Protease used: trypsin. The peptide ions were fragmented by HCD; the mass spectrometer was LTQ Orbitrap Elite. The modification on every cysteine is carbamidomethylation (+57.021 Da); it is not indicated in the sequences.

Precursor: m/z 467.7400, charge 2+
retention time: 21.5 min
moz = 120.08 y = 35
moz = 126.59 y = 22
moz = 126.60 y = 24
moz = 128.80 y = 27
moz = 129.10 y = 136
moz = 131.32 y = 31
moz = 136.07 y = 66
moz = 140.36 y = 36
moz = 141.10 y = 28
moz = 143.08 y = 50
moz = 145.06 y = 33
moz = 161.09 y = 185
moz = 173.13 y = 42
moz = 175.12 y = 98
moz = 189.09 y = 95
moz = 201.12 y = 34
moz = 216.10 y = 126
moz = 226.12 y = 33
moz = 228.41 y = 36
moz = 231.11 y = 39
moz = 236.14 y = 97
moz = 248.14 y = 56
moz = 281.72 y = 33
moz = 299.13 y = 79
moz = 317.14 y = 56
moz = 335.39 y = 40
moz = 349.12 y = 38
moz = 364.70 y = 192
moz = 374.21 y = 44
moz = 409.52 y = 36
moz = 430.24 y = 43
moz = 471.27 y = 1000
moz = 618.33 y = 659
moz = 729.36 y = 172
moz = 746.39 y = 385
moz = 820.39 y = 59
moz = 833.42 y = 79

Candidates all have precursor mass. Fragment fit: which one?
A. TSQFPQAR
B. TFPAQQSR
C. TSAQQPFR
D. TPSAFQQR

Answer: A
b and y ions that find a matching peak: 9 for A, 2 for B, 4 for C and 2 for D.

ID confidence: 99%
Fragment matches:
mz,ion
120.08,F immonium
161.09,a2
175.12,y1
189.09,b2
216.10,int SQ
226.12,int PQ
236.14,y4^2+
299.13,b3-18
317.14,b3
374.21,y3
471.27,y4
618.33,y5
729.36,y6-17
746.39,y6
833.42,y7